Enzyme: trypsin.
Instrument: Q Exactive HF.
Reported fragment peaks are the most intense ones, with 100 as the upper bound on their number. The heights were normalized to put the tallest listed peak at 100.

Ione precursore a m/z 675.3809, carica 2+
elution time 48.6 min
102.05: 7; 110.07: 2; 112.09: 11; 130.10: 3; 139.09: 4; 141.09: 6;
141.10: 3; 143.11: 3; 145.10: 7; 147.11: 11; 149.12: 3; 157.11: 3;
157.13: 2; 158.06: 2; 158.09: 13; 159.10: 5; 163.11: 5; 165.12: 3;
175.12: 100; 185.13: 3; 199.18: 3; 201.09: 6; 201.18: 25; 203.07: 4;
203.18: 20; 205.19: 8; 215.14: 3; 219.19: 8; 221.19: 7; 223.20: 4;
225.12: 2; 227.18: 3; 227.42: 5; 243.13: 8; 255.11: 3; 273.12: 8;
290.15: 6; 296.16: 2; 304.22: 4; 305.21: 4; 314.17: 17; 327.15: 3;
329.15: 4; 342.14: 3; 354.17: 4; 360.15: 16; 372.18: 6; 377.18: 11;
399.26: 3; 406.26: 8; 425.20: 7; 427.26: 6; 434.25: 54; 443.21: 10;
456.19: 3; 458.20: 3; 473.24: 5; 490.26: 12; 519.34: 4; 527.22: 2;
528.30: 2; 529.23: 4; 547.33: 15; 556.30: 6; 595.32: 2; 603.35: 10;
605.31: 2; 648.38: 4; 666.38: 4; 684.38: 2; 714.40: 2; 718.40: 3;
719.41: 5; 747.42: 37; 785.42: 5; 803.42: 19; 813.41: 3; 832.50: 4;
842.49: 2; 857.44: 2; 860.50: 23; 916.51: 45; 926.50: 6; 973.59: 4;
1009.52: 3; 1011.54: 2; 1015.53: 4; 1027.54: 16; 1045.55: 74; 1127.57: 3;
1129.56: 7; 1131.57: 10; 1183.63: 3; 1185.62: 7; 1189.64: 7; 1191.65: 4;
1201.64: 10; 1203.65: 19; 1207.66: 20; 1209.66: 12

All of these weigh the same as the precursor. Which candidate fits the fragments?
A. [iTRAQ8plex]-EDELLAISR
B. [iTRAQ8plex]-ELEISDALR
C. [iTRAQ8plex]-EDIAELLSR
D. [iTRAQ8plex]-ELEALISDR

D, that is, [iTRAQ8plex]-ELEALISDR. Matched b and y ion counts: 3 for A, 5 for B, 3 for C and 12 for D.

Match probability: 99%
Fragment ions:
- 175.12: y1
- 290.15: y2
- 377.18: y3
- 490.26: y4
- 603.35: y5
- 803.42: y7
- 916.51: y8
- 434.25: b1
- 547.33: b2
- 747.42: b4
- 860.50: b5
- 973.59: b6
- 157.11: y1-H2O
- 158.09: y1-NH3
- 273.12: y2-NH3
- 360.15: y3-NH3
- 473.24: y4-NH3
- 785.42: y7-H2O
- 842.49: b5-H2O
- 406.26: a1
- 519.34: a2
- 648.38: a3
- 832.50: a5
- 666.38: precursor-H2O^2+
- 157.13: internal-AL-CO
- 185.13: internal-AL
- 199.18: internal-LI-CO
- 201.09: internal-EA
- 203.07: internal-SD
- 215.14: internal-LE-CO
- 225.12: internal-LE-H2O
- 227.18: internal-LI
- 243.13: internal-LE
- 296.16: internal-LEA-H2O
- 314.17: internal-LEA
- 427.26: internal-LEAL
- 102.05: imm E
- 112.09: imm R-NH3
- 305.21: intact tag